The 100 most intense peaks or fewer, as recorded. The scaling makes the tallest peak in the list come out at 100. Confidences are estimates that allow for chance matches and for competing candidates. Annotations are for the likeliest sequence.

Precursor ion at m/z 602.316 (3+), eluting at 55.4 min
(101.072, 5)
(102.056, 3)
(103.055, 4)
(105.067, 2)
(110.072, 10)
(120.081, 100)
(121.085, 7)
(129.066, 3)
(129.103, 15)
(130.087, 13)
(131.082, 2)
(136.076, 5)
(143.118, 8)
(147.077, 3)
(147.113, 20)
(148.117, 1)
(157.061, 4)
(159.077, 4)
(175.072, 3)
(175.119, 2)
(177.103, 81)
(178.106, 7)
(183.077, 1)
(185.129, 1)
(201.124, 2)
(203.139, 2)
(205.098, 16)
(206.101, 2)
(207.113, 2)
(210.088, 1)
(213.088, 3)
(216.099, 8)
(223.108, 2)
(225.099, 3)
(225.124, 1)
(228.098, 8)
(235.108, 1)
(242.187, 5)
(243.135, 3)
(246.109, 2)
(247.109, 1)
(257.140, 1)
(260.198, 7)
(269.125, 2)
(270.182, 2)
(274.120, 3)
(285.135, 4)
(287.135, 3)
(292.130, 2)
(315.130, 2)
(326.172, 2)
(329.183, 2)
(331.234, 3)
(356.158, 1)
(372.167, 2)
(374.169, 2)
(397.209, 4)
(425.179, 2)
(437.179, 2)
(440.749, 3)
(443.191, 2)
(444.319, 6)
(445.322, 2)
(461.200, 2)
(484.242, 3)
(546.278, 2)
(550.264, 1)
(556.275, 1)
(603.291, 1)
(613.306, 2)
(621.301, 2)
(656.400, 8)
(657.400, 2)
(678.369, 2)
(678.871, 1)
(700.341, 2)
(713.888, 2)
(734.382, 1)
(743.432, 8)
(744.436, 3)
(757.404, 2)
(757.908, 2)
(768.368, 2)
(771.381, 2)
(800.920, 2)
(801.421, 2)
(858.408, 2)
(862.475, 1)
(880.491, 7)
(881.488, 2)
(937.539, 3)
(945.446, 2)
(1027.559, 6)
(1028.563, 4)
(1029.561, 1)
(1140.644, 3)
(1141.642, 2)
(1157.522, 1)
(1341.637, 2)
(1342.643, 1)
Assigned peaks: Imm-Q (101.07), Imm-H (110.07), Imm-F (120.08), Imm-F isotope (121.09), y(1)-H2O (129.10), y(1)-NH3 (130.09), internal-SA-CO (131.08), internal-SS-CO (147.08), y(1) (147.11), y(1) isotope (148.12), internal-SS-H2O (157.06), internal-SA (159.08), internal-SS (175.07), a(2) (177.10), a(2) isotope (178.11), internal-LA (185.13), b(2) (205.10), b(2) isotope (206.10), internal-FS-CO (207.11), internal-PD (213.09), internal-SQ (216.10), internal-HS (225.10), internal-SSA-H2O (228.10), internal-FS (235.11), y(2)-H2O (242.19), internal-SSA (246.11), internal-FH-CO (257.14), y(2) (260.20), internal-ASQ-H2O (269.13), b(3)-H2O (274.12), internal-FH (285.14), internal-ASQ (287.14), b(3) (292.13), internal-PDL (326.17), internal-SQI (329.18), y(3) (331.23), internal-FHS (372.17), internal-SASQ (374.17), internal-PDLA (397.21), internal-HSPD (437.18), y(8) 2+ (440.75), y(4) (444.32), y(4) isotope (445.32), y(6) (656.40), y(6) isotope (657.40), y(12) 2+ (678.37), y(12) 2+ isotope (678.87), y(13) 2+ (713.89), y(7) (743.43), y(7) isotope (744.44), y(14) 2+ (757.40), y(14) 2+ isotope (757.91), y(15) 2+ (800.92), y(15) 2+ isotope (801.42), y(8)-H2O (862.48), y(8) (880.49), y(8) isotope (881.49), y(9) (1027.56), y(9) isotope (1028.56), y(9) 2nd isotope (1029.56), y(10) (1140.64), y(10) isotope (1141.64)
Hits:
  GFSSASQIFHSPDLAIK [99%]
Modifications: none; Calculated monoisotopic mass: 1803.9155 Da; Bonds covered: 13 of 16; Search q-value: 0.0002; Source protein: Serpin family G member 1 (SERPING1, F7CZW9); Location: 285-301; Taxon: Equus caballus; Precursor neutral mass: 1803.926 Da; Order not fixed by the main ion series: G1-F2, S6-Q7, P12-D13

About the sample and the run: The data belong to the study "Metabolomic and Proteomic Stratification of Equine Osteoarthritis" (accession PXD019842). Sample from Equus caballus. Conditions of this sample: material: synovial fluid; extract: ProteoMiner depleted. The digestion used trypsin. Spectrometer: Q Exactive.